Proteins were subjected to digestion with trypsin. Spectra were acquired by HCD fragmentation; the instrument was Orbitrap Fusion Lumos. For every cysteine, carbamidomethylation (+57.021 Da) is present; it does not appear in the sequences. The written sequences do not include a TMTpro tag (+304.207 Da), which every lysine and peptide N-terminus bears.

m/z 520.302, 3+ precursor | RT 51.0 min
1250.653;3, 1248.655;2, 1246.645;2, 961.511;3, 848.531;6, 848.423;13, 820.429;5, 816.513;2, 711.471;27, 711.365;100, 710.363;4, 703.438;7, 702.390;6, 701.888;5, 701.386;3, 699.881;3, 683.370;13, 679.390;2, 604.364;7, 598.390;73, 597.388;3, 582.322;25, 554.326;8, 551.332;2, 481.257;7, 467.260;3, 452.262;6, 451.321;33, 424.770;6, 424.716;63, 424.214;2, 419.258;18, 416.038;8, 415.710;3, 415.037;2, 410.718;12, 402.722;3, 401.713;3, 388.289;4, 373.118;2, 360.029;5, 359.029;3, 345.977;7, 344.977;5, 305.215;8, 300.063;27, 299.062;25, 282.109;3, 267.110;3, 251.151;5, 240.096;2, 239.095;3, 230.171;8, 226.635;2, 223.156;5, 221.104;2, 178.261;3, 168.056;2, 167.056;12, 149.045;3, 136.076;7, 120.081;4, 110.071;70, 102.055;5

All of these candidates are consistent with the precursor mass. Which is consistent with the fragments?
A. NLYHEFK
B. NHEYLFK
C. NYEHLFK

The answer is NYEHLFK, option C. b and y ions with a match: 5 for A, 8 for B and 12 for C.

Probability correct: 0.99
Assigned peaks:
- b3, 711.365
- y2, 598.390
- imm H, 110.071
- b4++, 424.716
- y1, 451.321
- y3, 711.471
- b2, 582.322
- b1, 419.258
- b4, 848.423
- a3, 683.370
- a2, 554.326
- tag ion, 305.215
- imm Y, 136.076
- b5++, 481.257
- y4, 848.531
- y4++, 424.770
- int HL, 251.151
- int HL-CO, 223.156
- a4, 820.429
- imm E, 102.055
- imm F, 120.081
- int EH, 267.110
- b4-H2O++, 415.710
- b5, 961.511